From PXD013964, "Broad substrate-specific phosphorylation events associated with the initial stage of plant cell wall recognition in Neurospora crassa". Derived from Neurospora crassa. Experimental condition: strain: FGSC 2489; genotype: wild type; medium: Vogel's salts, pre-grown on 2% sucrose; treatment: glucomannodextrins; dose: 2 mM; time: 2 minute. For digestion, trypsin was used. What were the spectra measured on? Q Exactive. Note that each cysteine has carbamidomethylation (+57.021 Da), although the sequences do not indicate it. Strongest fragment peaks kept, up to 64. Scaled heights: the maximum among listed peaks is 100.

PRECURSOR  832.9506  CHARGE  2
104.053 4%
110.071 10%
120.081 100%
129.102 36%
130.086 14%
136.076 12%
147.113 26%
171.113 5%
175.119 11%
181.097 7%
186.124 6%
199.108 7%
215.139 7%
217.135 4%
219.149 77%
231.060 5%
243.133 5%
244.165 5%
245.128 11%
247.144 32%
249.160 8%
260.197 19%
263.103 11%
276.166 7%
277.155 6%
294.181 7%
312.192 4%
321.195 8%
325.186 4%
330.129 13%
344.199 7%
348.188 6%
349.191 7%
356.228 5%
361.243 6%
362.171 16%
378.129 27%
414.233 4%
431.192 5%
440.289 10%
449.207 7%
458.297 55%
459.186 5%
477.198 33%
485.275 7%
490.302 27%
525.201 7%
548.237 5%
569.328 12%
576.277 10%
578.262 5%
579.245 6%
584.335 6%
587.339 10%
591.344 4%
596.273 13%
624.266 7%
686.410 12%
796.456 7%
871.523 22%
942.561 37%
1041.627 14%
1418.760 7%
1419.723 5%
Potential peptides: {"FVDDFVAGKVEPTIK": "99%"}
Modified residues: none | Chemical formula: C78H121N17O23 | Monoisotopic mass: 1663.8821 Da | Error: +2.7 ppm | Matched intensity: 76% | Bonds covered: 12 of 14 | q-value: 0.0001 | Protein's organism: Neurospora crassa | Measured neutral mass: 1663.887 Da
Matched peaks:
ion	m/z
imm F	120.081
y1-18	129.102
y1-17	130.086
y1	147.113
internal-VA	171.113
internal-PT-18	181.097
internal-GK	186.124
internal-PT	199.108
internal-TI	215.139
a2	219.149
internal-DD	231.060
b2	247.144
y2	260.197
internal-DF	263.103
internal-PTI-18	294.181
internal-PTI	312.192
internal-VDD	330.129
internal-VAGK	356.228
y3	361.243
b3	362.171
internal-DDF	378.129
internal-GKVE	414.233
y4-18	440.289
y4	458.297
b4-18	459.186
b4	477.198
y5-18	569.328
y5	587.339
a5	596.273
b5	624.266
y6	686.410
y8	871.523
y9	942.561
y10	1041.627
y13	1418.760